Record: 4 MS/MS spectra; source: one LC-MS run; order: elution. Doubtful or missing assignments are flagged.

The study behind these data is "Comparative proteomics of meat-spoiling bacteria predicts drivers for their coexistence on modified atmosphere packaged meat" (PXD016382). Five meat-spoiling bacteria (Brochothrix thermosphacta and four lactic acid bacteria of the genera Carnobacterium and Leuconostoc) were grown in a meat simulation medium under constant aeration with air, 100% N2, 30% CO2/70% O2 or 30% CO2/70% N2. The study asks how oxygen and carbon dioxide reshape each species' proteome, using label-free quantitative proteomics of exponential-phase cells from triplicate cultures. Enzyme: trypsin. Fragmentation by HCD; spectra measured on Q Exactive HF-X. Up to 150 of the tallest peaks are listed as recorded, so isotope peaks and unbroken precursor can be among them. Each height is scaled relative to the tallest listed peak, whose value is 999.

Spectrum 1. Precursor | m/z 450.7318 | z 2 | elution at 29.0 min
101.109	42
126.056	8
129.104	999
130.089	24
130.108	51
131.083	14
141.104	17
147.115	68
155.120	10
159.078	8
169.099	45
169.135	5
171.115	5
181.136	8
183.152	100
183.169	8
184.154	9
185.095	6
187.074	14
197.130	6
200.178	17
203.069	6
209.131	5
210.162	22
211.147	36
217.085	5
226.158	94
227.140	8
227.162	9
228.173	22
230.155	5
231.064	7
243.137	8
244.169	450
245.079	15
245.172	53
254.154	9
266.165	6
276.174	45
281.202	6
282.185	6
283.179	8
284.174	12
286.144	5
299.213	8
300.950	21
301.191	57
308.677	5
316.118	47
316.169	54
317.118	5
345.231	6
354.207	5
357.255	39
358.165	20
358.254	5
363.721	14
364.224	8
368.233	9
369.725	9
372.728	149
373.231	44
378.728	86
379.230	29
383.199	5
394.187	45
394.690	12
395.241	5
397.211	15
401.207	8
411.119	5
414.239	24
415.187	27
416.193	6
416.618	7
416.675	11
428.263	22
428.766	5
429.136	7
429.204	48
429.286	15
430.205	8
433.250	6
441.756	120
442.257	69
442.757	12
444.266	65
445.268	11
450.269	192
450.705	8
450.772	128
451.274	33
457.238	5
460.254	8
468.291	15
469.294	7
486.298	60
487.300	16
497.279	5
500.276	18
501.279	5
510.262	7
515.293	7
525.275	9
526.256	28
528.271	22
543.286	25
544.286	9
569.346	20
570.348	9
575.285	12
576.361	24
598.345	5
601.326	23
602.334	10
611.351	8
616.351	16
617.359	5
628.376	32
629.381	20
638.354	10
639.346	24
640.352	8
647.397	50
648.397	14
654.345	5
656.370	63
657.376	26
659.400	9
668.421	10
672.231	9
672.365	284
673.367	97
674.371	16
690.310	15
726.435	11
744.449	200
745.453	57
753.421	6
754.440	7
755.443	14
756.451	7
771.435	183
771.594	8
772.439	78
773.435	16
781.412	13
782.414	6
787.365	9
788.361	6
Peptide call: no reliable match
Precursor neutral mass: 899.449 Da

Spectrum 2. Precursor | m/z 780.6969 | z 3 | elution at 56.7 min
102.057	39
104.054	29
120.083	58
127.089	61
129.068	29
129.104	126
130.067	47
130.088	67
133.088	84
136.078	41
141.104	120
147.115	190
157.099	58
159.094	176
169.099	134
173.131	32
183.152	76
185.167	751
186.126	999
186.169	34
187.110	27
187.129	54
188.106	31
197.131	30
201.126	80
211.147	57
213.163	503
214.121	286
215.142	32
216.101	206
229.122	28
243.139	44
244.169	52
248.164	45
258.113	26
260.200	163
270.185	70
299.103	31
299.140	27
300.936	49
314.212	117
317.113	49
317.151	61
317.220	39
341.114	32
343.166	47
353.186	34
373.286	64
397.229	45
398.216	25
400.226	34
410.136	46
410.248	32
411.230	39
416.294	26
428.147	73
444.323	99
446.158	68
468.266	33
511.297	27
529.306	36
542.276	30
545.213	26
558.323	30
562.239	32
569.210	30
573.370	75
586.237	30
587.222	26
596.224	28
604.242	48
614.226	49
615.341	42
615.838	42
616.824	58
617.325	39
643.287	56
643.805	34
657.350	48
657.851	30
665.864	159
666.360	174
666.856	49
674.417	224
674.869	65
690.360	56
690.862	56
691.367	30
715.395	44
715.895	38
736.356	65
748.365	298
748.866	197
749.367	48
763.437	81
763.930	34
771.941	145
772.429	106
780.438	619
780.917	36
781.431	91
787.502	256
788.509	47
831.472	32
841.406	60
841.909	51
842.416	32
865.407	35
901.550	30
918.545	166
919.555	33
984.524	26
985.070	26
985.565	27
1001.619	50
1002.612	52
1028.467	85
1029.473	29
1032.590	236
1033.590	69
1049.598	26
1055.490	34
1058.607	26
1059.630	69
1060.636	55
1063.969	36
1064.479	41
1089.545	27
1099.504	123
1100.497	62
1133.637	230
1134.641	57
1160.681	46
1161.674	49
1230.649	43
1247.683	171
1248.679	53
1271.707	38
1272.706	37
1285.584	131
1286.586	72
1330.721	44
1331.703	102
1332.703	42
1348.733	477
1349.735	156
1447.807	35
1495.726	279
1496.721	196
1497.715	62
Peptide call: NVEDNSWPIWAYEH[+57.0215]MYTK
Estimated probability: 70%
Alternative assignments: something else [30%]
Precursor neutral mass: 2339.069 Da
Marked peaks: 102.057 immonium E; 104.054 immonium M; 129.104 y1-H2O; 130.088 y1-NH3; 136.078 immonium Y; 147.115 y1; 159.094 immonium W; 186.126 a2; 187.129 a2 isotope; 214.121 b2; 248.164 y2; 299.103 internal DNS-H2O; 317.113 internal DNS; 343.166 b3; 397.229 internal WPI; 411.230 y3; 446.158 internal EDNS; 468.266 internal PIWA; 542.276 y4; 736.356 y5; 748.365 y11++; 748.866 y11++ isotope; 749.367 y11++ 2nd isotope; 841.406 y12++; 841.909 y12++ isotope; 842.416 y12++ 2nd isotope; 865.407 y6; 1028.467 y7; 1029.473 y7 isotope; 1055.490 b9; 1063.969 y16++; 1064.479 y16++ isotope; 1099.504 y8; 1285.584 y9; 1286.586 y9 isotope; 1495.726 y11; 1496.721 y11 isotope; 1497.715 y11 2nd isotope

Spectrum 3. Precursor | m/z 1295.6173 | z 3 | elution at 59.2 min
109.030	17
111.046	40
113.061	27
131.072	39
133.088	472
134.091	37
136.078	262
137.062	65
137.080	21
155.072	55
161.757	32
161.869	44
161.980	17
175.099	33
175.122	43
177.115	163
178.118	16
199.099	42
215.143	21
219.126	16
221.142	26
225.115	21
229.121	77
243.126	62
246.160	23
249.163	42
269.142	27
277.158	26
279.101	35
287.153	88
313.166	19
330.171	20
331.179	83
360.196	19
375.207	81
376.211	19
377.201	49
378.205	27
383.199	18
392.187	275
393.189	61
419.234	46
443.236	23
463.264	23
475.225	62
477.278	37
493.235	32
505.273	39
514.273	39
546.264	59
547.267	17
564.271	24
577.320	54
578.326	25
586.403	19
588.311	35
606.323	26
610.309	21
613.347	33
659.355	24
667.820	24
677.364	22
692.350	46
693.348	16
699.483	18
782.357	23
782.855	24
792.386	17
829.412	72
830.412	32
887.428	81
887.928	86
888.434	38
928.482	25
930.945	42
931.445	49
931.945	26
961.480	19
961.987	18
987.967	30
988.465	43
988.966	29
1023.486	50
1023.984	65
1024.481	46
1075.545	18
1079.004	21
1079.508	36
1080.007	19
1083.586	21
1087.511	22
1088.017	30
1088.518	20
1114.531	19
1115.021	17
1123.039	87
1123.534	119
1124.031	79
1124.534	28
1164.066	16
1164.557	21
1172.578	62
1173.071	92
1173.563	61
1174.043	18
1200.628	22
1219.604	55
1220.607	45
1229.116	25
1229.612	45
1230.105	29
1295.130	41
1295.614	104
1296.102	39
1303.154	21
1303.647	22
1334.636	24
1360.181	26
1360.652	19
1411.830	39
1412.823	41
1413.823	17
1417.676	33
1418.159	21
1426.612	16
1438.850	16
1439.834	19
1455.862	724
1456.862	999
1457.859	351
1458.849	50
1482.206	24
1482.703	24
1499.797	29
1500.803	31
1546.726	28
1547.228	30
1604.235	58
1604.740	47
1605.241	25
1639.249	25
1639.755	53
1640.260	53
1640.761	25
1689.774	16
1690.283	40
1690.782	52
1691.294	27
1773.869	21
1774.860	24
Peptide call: IDYLTADEEDN[+0.9840]FIVAQANSPLNDDGSFVHDTVMAR selected as M+1
Estimated probability: 85%
Alternative assignments: something else [15%]
Calculated monoisotopic mass: 3882.7530 Da | Matched intensity: 41% | Precursor neutral mass: 3883.830 Da (M+1 peak) | Residues whose order the peaks leave open: I1-D2, D10-F12, P20-L21, N22-D23, G25-S26, T31-V32
Marked peaks: 136.078 immonium Y; 137.080 immonium Y isotope; 175.122 y1; 229.121 b2; 246.160 y2; 360.196 internal YLT-H2O; 377.201 y3; 378.205 internal YLT; 392.187 b3; 393.189 b3 isotope; 477.278 a4; 493.235 internal DYLT; 505.273 b4; 577.320 y5; 578.326 a5; 588.311 b5-H2O; 606.323 b5; 610.309 y11++; 659.355 b6-H2O; 667.820 y12++; 677.364 b6; 692.350 y6; 693.348 y6 isotope; 782.357 y14++; 782.855 y14++ isotope; 792.386 b7; 829.412 y7; 830.412 y7 isotope; 887.428 y16++; 887.928 y16++ isotope; 888.434 y16++ 2nd isotope; 928.482 y8; 930.945 y17++; 931.445 y17++ isotope; 931.945 y17++ 2nd isotope; 987.967 y18++; 988.465 y18++ isotope; 988.966 y18++ 2nd isotope; 1023.486 y19++; 1023.984 y19++ isotope; 1024.481 y19++ 2nd isotope; 1075.545 y9; 1079.004 y20-NH3++; 1079.508 y20-NH3++ isotope; 1080.007 y20-NH3++ 2nd isotope; 1087.511 y20++; 1088.017 y20++ isotope; 1088.518 y20++ 2nd isotope; 1114.531 y21-NH3++; 1123.039 y21++; 1123.534 y21++ isotope; 1124.031 y21++ 2nd isotope; 1124.534 y21++ 3rd isotope; 1164.066 y22-NH3++; 1172.578 y22++; 1173.071 y22++ isotope; 1173.563 y22++ 2nd isotope; 1219.604 y11; 1220.607 y11 isotope; 1229.116 y23++; 1229.612 y23++ isotope; 1230.105 y23++ 2nd isotope; 1334.636 y12; 1417.676 y26++; 1482.206 y27++; 1482.703 y27++ isotope; 1546.726 y28++; 1547.228 y28++ isotope; 1604.235 y29++; 1604.740 y29++ isotope; 1605.241 y29++ 2nd isotope; 1690.283 y31++; 1690.782 y31++ isotope; 1691.294 y31++ 2nd isotope; 1773.869 y16; 1774.860 y16 isotope

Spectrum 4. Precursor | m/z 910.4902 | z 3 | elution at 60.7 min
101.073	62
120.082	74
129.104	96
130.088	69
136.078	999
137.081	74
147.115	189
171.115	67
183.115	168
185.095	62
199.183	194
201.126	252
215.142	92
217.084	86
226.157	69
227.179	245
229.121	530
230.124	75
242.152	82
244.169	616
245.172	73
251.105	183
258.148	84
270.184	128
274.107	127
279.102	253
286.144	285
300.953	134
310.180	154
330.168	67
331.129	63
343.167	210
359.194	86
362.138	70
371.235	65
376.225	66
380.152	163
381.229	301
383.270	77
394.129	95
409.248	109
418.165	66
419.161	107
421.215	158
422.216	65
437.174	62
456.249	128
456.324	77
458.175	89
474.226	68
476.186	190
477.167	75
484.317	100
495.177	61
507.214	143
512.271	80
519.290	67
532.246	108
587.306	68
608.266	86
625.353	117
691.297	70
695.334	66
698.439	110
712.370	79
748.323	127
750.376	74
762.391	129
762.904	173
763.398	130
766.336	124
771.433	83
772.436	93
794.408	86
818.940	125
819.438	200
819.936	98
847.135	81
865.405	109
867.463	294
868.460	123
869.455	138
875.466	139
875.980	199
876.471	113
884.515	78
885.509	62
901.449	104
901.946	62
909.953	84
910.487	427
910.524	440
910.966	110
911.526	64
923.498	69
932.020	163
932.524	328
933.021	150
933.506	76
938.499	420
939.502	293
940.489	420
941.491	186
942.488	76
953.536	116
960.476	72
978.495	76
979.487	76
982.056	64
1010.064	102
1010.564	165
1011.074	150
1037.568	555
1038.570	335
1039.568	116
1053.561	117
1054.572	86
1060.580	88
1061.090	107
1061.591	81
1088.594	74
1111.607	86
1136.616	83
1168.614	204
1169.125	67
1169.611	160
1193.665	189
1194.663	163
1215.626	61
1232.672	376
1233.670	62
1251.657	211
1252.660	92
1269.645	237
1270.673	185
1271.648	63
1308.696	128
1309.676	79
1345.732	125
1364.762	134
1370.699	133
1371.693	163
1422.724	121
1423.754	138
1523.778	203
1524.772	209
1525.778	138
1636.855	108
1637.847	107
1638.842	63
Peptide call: LDYDTTGVLLLTNDGVVANQLMHPK selected as M+2
Estimated probability: 99%
Calculated monoisotopic mass: 2726.3949 Da | Matched intensity: 58% | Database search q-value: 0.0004 | Precursor neutral mass: 2728.449 Da (M+2 peak) | Residues whose order the peaks leave open: L1-D2, N19-Q20
Marked peaks: 101.073 immonium Q; 129.104 y1-H2O; 130.088 y1-NH3; 136.078 immonium Y; 137.081 immonium Y isotope; 147.115 y1; 171.115 internal VA; 199.183 internal LL-CO; 201.126 a2; 215.142 internal LT; 217.084 internal DT; 226.157 y2-H2O; 227.179 internal LL; 229.121 b2; 230.124 b2 isotope; 242.152 internal QL; 244.169 y2; 245.172 y2 isotope; 251.105 internal DY-CO; 258.148 internal TGV; 270.184 internal GVL; 279.102 internal DY; 331.129 internal TND; 359.194 internal TTGV; 362.138 internal YDT-H2O; 371.235 internal TGVL; 380.152 internal YDT; 381.229 y3; 383.270 internal GVLL; 394.129 internal DYD; 495.177 internal DYDT; 507.214 b4; 512.271 y4; 519.290 y9++; 608.266 b5; 625.353 y5; 691.297 b6-H2O; 748.323 b7-H2O; 762.391 y14++; 766.336 b7; 818.940 y15++; 819.438 y15++ isotope; 819.936 y15++ 2nd isotope; 865.405 b8; 867.463 y7; 868.460 y7 isotope; 875.466 y16++; 923.498 y17-NH3++; 932.020 y17++; 932.524 y17++ isotope; 933.021 y17++ 2nd isotope; 938.499 y8; 939.502 y8 isotope; 960.476 b9-H2O; 978.495 b9; 1010.064 y19++; 1010.564 y19++ isotope; 1011.074 y19++ 2nd isotope; 1037.568 y9; 1038.570 y9 isotope; 1039.568 y9 2nd isotope; 1060.580 y20++; 1061.090 y20++ isotope; 1061.591 y20++ 2nd isotope; 1136.616 y10; 1168.614 y22++; 1169.125 y22++ isotope; 1193.665 y11; 1194.663 y11 isotope; 1308.696 y12; 1422.724 y13; 1523.778 y14; 1524.772 y14 isotope; 1525.778 y14 2nd isotope; 1636.855 y15; 1637.847 y15 isotope; 1638.842 y15 2nd isotope